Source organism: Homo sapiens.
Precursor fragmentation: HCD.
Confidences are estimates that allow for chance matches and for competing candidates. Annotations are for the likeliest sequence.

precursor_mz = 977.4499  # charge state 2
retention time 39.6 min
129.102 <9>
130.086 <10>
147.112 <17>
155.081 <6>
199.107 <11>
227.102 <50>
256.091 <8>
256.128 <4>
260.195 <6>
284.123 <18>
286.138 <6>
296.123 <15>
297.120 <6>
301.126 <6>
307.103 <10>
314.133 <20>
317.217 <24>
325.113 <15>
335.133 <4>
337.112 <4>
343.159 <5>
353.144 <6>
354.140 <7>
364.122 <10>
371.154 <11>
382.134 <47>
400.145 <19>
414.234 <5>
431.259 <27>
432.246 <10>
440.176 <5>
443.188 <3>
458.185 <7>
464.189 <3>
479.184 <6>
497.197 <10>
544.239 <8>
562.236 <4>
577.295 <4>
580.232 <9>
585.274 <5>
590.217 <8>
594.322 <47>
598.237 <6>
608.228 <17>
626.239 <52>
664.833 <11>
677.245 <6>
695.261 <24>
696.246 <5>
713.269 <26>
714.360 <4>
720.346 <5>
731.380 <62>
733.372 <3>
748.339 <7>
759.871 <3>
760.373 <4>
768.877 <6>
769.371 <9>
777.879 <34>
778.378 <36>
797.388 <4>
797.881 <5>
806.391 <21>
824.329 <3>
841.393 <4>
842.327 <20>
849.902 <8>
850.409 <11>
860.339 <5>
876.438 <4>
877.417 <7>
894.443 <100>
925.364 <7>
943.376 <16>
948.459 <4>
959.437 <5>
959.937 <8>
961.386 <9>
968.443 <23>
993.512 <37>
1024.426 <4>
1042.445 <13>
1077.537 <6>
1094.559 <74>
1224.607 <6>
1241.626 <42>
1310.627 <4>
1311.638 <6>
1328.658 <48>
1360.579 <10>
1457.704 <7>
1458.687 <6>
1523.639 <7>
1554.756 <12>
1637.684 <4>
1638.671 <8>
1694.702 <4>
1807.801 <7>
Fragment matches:
129.102 → y(1)-H2O
130.086 → y(1)-NH3
147.112 → y(1)
155.081 → internal GP
199.107 → internal PE-CO
227.102 → internal PE
256.091 → b(3)
260.195 → y(2)
284.123 → internal GPE
296.123 → internal PES-H2O
301.126 → internal YH
314.133 → internal PES
317.217 → y(3)
325.113 → b(4)-H2O
335.133 → internal YNG
371.154 → internal SGPE
382.134 → b(5)-H2O
400.145 → b(5)
414.234 → y(4)-NH3
431.259 → y(4)
464.189 → internal YHY
479.184 → b(6)-H2O
497.197 → b(6)
577.295 → y(5)-NH3
594.322 → y(5)
608.228 → b(7)-H2O
626.239 → b(7)
664.833 → y(11)++
695.261 → b(8)-H2O
696.246 → b(8)-NH3
713.269 → b(8)
714.360 → y(6)-NH3
720.346 → y(12)-H2O++
731.380 → y(6)
768.877 → y(13)-H2O++
769.371 → y(13)-NH3++
777.879 → y(13)++
778.378 → y(13)++ M+1
797.388 → y(14)-H2O++
797.881 → y(14)-NH3++
806.391 → y(14)++
841.393 → y(15)-NH3++
842.327 → b(9)-H2O
849.902 → y(15)++
850.409 → y(15)++ M+1
860.339 → b(9)
877.417 → y(7)-NH3
894.443 → y(7)
943.376 → b(10)-H2O
961.386 → b(10)
968.443 → prec-H2O++
993.512 → y(8)
1042.445 → b(11)-H2O
1077.537 → y(9)-NH3
1094.559 → y(9)
1224.607 → y(10)-NH3
1241.626 → y(10)
1311.638 → y(11)-NH3
1328.658 → y(11)
1360.579 → b(13)
1457.704 → y(12)
1523.639 → b(14)
1554.756 → y(13)
1637.684 → b(15)
1694.702 → b(16)
1807.801 → b(17)
Likeliest peptide: [Gln->pyro-Glu]-QGSSGPESFTVYHYNGLK
Reliability: very strong, 99%
PTMs: cyclisation to pyroglutamate on the N-terminus
Chemical formula: C88H124N22O29
Calculated monoisotopic mass: 1952.8905 Da
Cleavages seen: 15 of 17
Residues the ladder does not order: Q1-S3